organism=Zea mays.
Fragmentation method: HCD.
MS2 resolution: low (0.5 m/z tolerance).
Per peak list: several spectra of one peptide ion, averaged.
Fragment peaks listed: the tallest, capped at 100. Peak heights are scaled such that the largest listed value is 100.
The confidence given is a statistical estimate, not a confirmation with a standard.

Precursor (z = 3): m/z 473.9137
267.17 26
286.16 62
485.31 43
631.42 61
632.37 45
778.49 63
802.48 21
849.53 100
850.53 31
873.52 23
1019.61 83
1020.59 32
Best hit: TADIGLAFHEFAK
Estimated confidence: probable, 90%
Calculated mass: 1418.7194 Da; Backbone bonds with an ion: 4 of 12; Stretches of unproven order: T1-I4, G5-L6, H9-K13
Peak labels:
y5: 631.42
y6 +F: 778.49
y7 +A: 849.53
y9 +GL: 1019.61
b6^2: 286.16
y7 iso1: 850.53
y9 iso1: 1020.59